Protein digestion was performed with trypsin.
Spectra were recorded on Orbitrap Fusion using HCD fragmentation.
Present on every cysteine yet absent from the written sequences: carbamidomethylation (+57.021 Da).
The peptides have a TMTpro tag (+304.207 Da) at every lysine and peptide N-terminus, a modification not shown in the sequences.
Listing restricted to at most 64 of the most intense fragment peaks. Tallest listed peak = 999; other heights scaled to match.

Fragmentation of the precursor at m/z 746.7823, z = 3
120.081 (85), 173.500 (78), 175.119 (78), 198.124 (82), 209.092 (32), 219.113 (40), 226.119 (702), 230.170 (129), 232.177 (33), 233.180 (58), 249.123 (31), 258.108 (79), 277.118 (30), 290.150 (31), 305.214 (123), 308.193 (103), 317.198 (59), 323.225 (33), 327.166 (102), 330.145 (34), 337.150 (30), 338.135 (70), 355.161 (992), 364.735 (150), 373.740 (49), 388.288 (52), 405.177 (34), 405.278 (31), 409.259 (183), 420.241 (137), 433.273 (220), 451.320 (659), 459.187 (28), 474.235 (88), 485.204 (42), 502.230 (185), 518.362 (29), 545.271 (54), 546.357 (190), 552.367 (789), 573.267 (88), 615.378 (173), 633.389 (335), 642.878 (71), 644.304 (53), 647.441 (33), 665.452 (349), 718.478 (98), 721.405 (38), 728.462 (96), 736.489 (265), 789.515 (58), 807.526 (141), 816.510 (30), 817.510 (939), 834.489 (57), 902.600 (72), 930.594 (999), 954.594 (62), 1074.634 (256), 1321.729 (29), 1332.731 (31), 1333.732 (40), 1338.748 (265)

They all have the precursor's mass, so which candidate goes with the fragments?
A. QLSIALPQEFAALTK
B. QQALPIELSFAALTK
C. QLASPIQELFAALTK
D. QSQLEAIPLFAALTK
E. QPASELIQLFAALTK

Chosen: A (QLSIALPQEFAALTK). Matches among the b and y ions: 11 for A, 7 for B, 8 for C, 7 for D and 7 for E.

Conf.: 0.99
Interpreted peaks: 120.081 imm. F; 198.124 PQ-CO internal; 219.113 FA internal; 226.119 PQ internal; 249.123 EF-CO internal; 258.108 QE internal; 277.118 EF internal; 290.150 FAA internal; 305.214 whole tag; 337.150 PQE-H2O internal; 355.161 PQE internal; 405.177 QEF internal; 405.278 a1; 433.273 b1; 451.320 y1; 502.230 PQEF internal; 518.362 a2; 546.357 b2; 552.367 y2; 573.267 PQEFA internal; 615.378 b3-H2O; 633.389 b3; 644.304 PQEFAA internal; 647.441 y3-H2O; 665.452 y3; 718.478 y4-H2O; 728.462 b4-H2O; 736.489 y4; 789.515 y5-H2O; 807.526 y5; 817.510 b5; 902.600 a6; 930.594 b6; 954.594 y6